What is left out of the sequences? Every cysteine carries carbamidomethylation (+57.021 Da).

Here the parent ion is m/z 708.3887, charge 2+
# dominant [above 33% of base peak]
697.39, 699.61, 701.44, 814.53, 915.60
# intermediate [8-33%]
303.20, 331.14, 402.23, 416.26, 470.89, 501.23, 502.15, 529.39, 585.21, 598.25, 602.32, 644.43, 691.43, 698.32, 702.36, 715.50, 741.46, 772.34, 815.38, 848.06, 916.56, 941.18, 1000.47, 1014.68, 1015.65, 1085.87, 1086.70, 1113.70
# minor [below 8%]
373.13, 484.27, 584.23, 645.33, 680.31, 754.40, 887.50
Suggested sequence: MAQAVTLGDLIQR (high)
Elemental formula: C60H106N18O19S
Calculated mass: 1414.7602 Da
Precursor mass error: +1.8 ppm
Intensity explained: 85%
Cleavages seen: 9 of 12
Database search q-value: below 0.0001
Protein: CoA-substrate-specific enzyme activase (H641_01653, U1GMX3)
Residues: 1156-1168
Protein's organism: Cutibacterium granulosum
Neutral mass: 1414.763 Da
Order taken from the database: M1-Q3, Q12-R13
Assigned peaks: y2 or a3 (303.20), b3 (331.14), b4 (402.23), y3 (416.26), b5-NH3 (484.27), b5 (501.23), b5 isotope (502.15), y4 (529.39), b6-H2O (584.23), b6-NH3 (585.21), b6 (602.32), y5 (644.43), y5 isotope (645.33), b7-H2O (697.39), b7-H2O isotope (698.32), parent-H2O^2+ (699.61), y6 (701.44), y6 isotope (702.36), b7 (715.50), b8-H2O (754.40), b8 (772.34), y7 (814.53), y7 isotope (815.38), b9 (887.50), y8 (915.60), y8 isotope (916.56), b10 (1000.47), y9 (1014.68), y9 isotope (1015.65), b11 (1113.70)

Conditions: Source organism: Cutibacterium granulosum DSM 20700. The protease here was trypsin. How were the spectra acquired? On Orbitrap Fusion Lumos, using CID. Fragment tolerance: 0.5 m/z.